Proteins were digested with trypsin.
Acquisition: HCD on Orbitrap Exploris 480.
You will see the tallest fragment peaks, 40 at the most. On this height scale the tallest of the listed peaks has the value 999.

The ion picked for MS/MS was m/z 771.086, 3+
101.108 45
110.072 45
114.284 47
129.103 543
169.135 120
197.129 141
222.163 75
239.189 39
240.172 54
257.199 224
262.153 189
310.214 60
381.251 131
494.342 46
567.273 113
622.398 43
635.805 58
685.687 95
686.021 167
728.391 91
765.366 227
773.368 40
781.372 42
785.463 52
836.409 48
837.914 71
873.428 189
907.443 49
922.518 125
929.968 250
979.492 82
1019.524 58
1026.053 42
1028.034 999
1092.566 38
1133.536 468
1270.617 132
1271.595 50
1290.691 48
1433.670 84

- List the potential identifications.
  KKPVIAIQYHPEAAPGPHDSR (prob. 99%)

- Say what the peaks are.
  - 101.108: a1
- 110.072: immonium H
- 129.103: b2++
- 169.135: PV-CO internal
- 197.129: PV internal
- 239.189: b2-H2O
- 240.172: b2-NH3
- 257.199: b2
- 262.153: y2
- 310.214: b6-H2O++
- 381.251: PVIA internal
- 567.273: y11++
- 622.398: PVIAIQ internal
- 635.805: y12++
- 685.687: y19+++
- 686.021: y19+++ M+1
- 728.391: y20+++
- 765.366: y7
- 781.372: y14++
- 836.409: y8
- 837.914: y15++
- 873.428: y16++
- 907.443: y9
- 929.968: y17++
- 979.492: y18++
- 1019.524: y19-NH3++
- 1028.034: y19++
- 1133.536: y11
- 1270.617: y12
- 1433.670: y13